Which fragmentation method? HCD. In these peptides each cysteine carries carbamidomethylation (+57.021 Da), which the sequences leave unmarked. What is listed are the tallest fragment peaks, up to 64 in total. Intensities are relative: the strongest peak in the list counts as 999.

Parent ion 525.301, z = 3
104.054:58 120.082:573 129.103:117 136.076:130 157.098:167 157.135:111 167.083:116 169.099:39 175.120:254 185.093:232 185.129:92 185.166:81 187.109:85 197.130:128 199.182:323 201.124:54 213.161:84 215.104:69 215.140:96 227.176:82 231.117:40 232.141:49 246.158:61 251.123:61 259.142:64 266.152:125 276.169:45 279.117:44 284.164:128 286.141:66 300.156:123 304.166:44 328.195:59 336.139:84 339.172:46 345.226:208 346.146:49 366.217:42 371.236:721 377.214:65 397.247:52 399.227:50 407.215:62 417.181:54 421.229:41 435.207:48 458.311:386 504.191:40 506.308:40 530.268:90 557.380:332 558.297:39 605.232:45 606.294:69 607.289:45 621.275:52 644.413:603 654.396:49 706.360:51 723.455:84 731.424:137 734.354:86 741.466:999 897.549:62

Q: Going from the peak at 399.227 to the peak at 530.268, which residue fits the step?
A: Gap: 131.041 | Match: methionine (M) | Residue mass: 131.040

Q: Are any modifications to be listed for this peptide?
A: No, nothing to report.

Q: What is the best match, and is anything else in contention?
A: IADVMFGVPSVIVAR
Confidence in the match: very high

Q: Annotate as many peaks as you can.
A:
104.054: imm. M
120.082: imm. F
129.103: internal GV-28
157.098: internal GV
157.135: a2
167.083: internal PS-18
169.099: internal SV-18
175.120: y1
185.093: internal PS
185.129: b2
185.166: internal VI-28
187.109: internal SV
197.130: internal VP
213.161: internal VI
215.104: internal DV
231.117: internal VM
246.158: y2
251.123: internal MF-28
266.152: internal VPS-18
279.117: internal MF
284.164: internal VPS
286.141: internal ADV
300.156: b3
304.166: internal FGV
336.139: internal MFG
345.226: y3
346.146: internal DVM
371.236: y7(2+)
397.247: internal PSVI
399.227: b4
417.181: internal ADVM
435.207: internal VMFG
458.311: y4
530.268: b5
557.380: y5
644.413: y6
706.360: a7
723.455: y7-18
734.354: b7
741.466: y7
897.549: y9

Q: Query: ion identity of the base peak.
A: That peak, m/z 741.466, is y7: the last 7 residues (PSVIVAR), charge 1+.